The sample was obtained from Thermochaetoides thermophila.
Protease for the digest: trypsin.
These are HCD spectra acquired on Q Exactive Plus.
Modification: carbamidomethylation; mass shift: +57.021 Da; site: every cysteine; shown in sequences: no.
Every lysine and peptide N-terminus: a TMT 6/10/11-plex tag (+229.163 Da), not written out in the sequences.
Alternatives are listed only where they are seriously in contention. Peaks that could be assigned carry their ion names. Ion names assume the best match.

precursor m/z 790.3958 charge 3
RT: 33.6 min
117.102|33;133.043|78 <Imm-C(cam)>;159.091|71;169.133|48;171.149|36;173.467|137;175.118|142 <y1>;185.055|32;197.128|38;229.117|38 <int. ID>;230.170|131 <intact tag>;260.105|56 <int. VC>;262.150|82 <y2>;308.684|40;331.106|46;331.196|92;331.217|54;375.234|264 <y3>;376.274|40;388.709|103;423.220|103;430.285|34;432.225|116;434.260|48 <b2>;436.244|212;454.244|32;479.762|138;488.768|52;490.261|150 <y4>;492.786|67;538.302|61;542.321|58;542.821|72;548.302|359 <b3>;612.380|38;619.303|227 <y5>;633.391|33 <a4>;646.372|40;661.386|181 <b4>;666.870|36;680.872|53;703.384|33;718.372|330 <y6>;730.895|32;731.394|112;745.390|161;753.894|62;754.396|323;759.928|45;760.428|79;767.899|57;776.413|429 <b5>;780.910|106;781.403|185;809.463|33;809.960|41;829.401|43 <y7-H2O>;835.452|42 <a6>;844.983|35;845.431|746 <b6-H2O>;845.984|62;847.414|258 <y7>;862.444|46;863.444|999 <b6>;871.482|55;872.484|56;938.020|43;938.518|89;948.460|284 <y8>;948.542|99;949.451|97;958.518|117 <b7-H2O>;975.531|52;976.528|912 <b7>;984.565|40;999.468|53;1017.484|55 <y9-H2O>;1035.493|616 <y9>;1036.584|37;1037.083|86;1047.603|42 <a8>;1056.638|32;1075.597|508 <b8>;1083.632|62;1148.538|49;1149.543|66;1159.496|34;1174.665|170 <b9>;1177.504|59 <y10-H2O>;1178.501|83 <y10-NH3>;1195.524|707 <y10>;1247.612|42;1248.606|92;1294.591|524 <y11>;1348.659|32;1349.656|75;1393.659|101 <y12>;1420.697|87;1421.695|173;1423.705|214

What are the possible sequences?
GFNIDSLVVCSTEVEDLSR
Chance of being right: 99%
Next best: none in contention

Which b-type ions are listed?
b2, b3, b4, b5, b6, b7, b8 and b9.